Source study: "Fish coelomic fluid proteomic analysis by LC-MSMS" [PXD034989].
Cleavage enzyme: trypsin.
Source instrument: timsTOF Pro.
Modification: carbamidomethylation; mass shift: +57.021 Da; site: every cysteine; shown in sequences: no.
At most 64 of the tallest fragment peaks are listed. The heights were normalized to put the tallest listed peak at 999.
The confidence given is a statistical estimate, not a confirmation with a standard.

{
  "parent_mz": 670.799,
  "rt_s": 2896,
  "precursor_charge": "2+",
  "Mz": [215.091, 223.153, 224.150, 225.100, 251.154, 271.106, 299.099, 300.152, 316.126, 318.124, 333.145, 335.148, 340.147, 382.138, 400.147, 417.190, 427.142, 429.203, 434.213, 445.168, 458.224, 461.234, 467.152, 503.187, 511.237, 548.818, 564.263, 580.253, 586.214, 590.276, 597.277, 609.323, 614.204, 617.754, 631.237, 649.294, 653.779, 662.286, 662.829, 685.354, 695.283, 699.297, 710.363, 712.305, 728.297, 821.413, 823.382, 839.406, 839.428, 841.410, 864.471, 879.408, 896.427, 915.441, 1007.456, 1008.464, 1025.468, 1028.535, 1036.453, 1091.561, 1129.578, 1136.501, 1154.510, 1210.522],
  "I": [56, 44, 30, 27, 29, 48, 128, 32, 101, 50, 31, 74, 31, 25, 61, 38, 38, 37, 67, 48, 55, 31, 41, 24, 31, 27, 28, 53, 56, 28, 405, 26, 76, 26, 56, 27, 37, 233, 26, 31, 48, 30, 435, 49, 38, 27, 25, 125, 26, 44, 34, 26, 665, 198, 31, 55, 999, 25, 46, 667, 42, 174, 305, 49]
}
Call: WEEGELYVCR
ID confidence: 99%
Could also be: -
Monoisotopic mass: 1339.5867 Da
Matched intensity: 61%
Bond coverage: 8 of 9
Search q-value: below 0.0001
Precursor neutral mass: 1339.583 Da
Order not fixed by the main ion series: C9-R10
Ions assigned:
- y8, 1025.47
- y7, 896.43
- y5, 710.36
- y4, 597.28
- y9, 1154.51
- precursor-17(2+), 662.29
- y9-18, 1136.50
- y6, 839.41
- b2, 316.13
- y2, 335.15
- y3, 434.21
- b5, 631.24
- y4-17, 580.25
- y2-17, 318.12
- b3, 445.17
- y3-17, 417.19
- int GEL, 300.15
- y8-18, 1007.46
- y7-17, 879.41